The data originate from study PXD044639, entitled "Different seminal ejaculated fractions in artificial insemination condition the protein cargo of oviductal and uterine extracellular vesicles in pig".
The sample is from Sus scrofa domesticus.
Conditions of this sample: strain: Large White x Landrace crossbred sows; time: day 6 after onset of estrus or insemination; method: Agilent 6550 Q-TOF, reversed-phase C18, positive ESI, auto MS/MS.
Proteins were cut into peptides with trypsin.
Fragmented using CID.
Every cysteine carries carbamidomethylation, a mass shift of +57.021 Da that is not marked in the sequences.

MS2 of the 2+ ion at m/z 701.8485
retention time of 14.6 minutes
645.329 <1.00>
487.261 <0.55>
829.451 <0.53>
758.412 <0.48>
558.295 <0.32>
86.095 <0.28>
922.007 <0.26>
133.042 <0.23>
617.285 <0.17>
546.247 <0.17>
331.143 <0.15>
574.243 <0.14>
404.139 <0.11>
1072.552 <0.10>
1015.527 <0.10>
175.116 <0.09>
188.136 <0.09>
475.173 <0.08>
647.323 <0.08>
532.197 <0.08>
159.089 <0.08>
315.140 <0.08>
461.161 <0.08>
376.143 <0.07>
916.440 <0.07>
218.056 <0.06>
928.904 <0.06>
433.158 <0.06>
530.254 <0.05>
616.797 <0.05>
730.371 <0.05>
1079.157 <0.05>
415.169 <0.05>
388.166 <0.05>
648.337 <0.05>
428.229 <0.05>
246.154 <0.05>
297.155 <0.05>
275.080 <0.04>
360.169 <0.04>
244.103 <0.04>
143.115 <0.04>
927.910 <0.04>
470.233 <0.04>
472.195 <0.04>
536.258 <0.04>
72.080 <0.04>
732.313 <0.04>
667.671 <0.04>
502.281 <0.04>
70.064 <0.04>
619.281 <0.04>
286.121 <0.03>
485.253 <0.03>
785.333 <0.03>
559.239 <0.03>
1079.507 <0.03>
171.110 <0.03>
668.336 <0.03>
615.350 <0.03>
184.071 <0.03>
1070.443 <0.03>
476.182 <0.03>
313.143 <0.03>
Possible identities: {"LGCGWAISAPGSAR": 0.99}
Molecular formula: C60H95N19O18S; Calculated monoisotopic mass: 1401.6823 Da; Error: +0.1 ppm; Share of listed intensity explained: 71%; Bond coverage: 10 of 13; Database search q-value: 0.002; Cleavage: one end was not made by the enzyme
Fragment assignments: 645.329 [y7], 487.261 [y5], 829.451 [y9], 758.412 [y8], 558.295 [y6], 86.095 [imm(L/I)], 133.042 [imm(C(cam))], 546.247 [a5], 331.143 [b3], 574.243 [b5], 404.139 [internal-CGW], 1072.552 [y11], 1015.527 [y10], 175.116 [y1], 475.173 [internal-CGWA], 159.089 [imm(W)], 461.161 [internal-GCGW], 916.440 [b9], 616.797 [y12²⁺], 388.166 [b4], 428.229 [internal-GWAI], 246.154 [y2], 275.080 [internal-GCG], 360.169 [a4], 470.233 [y5-NH3], 70.064 [imm(P)], 171.110 [b2]